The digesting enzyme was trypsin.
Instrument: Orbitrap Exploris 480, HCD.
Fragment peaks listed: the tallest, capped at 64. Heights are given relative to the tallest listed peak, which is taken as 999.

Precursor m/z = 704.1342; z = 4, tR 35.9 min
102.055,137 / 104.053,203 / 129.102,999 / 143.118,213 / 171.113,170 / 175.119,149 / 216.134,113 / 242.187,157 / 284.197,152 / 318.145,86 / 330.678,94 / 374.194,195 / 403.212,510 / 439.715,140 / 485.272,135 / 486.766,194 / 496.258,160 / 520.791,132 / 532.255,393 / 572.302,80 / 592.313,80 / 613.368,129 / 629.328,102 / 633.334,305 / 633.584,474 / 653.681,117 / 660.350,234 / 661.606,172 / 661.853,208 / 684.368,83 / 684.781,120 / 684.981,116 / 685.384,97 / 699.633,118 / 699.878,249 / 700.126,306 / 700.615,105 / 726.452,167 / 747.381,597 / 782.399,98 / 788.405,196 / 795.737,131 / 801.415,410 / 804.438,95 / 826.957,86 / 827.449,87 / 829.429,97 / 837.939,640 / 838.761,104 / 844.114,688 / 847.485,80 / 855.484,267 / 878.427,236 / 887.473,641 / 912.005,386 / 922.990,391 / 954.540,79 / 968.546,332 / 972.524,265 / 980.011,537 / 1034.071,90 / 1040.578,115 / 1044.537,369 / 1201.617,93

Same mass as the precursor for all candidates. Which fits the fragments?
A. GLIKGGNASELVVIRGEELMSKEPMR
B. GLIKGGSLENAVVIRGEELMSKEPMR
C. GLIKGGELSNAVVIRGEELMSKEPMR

Option B.

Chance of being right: 0.99
Identified fragments: immonium E = 102.055; immonium M = 104.053; a2 = 143.118; b2 = 171.113; y1 = 175.119; int SK = 216.134; int IK = 242.187; b3 = 284.197; y5++ = 330.678; y6++ = 374.194; y3 = 403.212; y7++ = 439.715; b10++ = 485.272; y8++ = 496.258; b11++ = 520.791; y4 = 532.255; b7 = 613.368; y23++++ = 633.334; y23++++ M+1 = 633.584; y17+++ = 653.681; y5 = 660.350; y24++++ = 661.606; y24++++ M+1 = 661.853; prec-H2O++++ = 699.633; prec-NH3++++ = 699.878; prec-NH3++++ M+1 = 700.126; b8 = 726.452; y6 = 747.381; y21+++ = 782.399; y13++ = 788.405; y22+++ = 801.415; b23+++ = 804.438; y14-NH3++ = 829.429; y14++ = 837.939; y23+++ = 844.114; b17++ = 847.485; y7 = 878.427; y15++ = 887.473; b18++ = 912.005; y16++ = 922.990; b19++ = 968.546; y17++ = 980.011; b20++ = 1034.071; b11 = 1040.578; y18++ = 1044.537; y22++ = 1201.617